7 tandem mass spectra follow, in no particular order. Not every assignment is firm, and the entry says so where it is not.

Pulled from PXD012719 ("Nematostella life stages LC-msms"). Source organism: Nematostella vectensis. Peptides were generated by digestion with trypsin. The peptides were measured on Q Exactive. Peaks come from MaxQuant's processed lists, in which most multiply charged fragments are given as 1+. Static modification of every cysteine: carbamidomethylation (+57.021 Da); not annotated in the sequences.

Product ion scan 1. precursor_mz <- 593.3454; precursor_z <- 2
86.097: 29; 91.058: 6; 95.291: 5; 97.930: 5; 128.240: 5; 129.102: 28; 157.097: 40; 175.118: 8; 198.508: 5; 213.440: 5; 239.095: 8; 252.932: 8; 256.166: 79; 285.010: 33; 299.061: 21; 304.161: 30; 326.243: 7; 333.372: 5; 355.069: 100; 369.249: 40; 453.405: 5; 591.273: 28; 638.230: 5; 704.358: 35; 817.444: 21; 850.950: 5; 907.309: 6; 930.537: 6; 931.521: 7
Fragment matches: none
Candidate sequences: unassigned

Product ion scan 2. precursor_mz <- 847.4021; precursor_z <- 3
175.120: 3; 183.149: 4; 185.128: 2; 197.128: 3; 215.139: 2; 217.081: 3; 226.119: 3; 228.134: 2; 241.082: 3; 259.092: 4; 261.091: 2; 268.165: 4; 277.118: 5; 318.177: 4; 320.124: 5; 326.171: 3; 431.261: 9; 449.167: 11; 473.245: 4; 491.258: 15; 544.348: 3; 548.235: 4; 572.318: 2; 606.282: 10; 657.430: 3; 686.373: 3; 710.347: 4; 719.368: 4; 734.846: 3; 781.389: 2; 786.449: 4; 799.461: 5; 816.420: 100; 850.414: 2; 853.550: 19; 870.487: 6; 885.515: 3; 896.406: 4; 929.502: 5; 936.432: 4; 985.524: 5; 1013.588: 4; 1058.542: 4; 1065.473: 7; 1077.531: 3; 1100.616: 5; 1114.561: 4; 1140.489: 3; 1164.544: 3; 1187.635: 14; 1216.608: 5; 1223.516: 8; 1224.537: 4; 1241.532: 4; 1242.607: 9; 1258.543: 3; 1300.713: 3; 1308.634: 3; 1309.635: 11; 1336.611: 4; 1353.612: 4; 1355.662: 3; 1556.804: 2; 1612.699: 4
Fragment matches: none
Candidate sequences: unknown

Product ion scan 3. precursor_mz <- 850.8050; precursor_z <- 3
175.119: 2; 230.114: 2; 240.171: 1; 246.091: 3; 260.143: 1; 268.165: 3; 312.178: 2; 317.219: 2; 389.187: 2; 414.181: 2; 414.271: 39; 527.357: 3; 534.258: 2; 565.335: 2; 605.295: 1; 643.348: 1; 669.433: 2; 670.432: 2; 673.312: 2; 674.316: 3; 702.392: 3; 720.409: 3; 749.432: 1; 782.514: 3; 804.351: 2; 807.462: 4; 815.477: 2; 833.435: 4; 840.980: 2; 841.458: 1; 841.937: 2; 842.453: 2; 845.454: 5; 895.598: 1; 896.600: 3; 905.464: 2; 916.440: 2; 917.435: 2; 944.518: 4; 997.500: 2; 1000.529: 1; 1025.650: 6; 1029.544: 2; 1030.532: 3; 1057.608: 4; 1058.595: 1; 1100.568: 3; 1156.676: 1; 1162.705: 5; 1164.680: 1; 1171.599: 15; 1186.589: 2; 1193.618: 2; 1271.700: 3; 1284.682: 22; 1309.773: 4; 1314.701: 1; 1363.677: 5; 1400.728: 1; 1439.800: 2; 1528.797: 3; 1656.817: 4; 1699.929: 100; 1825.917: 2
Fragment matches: none
Candidate sequences: unassigned

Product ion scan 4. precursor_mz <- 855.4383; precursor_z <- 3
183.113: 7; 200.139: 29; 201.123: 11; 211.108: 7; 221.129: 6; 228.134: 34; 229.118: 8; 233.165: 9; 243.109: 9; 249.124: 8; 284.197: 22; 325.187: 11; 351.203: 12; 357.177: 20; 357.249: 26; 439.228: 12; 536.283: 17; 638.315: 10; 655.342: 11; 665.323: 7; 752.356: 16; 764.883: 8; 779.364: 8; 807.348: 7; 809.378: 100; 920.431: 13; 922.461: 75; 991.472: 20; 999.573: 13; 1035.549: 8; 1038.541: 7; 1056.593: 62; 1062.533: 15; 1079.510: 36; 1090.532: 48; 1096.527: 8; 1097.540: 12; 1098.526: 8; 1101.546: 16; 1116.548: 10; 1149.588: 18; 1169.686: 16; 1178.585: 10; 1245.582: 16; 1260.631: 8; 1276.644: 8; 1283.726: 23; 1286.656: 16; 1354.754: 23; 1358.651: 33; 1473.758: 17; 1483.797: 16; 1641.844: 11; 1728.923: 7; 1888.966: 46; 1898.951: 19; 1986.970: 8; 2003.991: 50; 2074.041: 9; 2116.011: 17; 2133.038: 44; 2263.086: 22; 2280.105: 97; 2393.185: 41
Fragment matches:
m/z 351.20: y3 +GFK
m/z 536.28: y5 +GQ
m/z 665.32: y6 +E
m/z 752.36: y7 +S
m/z 809.38: y8 +G
m/z 922.46: y9 +I
m/z 1035.55: y10 +L
m/z 1149.59: y11 +N
m/z 1473.76: y14 +PVQ
m/z 1728.92: y16 +RV
m/z 1888.97: y17 +C
m/z 2003.99: y18 +D
m/z 2133.04: y19 +E
m/z 2280.11: y20 +F
m/z 2393.19: y21 +I
m/z 284.20: b3 +AVI
m/z 991.47: b8
m/z 1090.53: b9 +V
m/z 1286.66: b11 +PV
m/z 764.88: b13^2+ +QN
m/z 1641.84: b14 +L
m/z 1260.63: y12-NH3
m/z 1986.97: y18-NH3
m/z 2116.01: y19-NH3
m/z 2263.09: y20-NH3
m/z 1062.53: a9
m/z 200.14: int VQ-CO
m/z 228.13: int VQ
m/z 243.11: int QN
m/z 325.19: int PVQ
m/z 439.23: int PVQN
Candidate sequences:
1. AVIFEDCRVPVQNLIGSEGQGFK as its M+1 isotope, probability 0.90

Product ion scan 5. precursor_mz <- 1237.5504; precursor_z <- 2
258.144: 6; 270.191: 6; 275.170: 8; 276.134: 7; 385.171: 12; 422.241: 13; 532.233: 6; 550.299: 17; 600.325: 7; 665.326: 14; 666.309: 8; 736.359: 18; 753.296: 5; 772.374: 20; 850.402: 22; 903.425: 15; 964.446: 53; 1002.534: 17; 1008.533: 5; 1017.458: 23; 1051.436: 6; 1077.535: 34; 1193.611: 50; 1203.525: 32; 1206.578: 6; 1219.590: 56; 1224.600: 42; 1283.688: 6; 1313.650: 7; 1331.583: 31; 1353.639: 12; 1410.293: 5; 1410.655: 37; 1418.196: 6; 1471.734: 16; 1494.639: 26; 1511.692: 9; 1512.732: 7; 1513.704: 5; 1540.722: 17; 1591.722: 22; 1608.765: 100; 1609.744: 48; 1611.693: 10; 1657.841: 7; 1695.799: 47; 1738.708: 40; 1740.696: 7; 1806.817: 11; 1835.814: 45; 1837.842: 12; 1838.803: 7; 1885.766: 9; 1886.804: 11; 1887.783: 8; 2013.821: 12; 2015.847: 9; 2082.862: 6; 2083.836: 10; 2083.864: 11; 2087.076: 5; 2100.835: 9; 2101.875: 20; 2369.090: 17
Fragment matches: none
Candidate sequences: not identified

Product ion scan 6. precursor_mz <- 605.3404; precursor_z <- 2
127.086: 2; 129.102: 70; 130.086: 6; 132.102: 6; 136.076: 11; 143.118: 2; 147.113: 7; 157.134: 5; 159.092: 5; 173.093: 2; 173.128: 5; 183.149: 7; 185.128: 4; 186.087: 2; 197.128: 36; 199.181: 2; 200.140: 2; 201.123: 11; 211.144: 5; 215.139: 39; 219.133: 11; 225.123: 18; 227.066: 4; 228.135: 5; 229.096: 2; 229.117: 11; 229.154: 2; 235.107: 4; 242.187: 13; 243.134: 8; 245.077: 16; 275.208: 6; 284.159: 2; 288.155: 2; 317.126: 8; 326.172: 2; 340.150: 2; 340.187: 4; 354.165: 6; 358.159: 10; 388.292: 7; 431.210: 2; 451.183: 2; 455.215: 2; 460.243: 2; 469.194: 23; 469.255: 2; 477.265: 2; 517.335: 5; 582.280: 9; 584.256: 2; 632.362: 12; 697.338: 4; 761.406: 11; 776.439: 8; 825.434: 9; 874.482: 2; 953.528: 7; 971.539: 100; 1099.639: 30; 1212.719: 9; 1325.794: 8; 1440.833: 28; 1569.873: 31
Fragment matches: none
Candidate sequences: none found

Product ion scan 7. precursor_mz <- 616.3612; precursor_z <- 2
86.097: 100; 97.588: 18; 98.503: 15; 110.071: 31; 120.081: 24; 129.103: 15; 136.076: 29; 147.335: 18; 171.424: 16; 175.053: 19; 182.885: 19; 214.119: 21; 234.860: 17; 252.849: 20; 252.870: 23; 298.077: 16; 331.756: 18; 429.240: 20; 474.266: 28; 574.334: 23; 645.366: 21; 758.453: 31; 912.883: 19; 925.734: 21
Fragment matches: none
Candidate sequences: not identified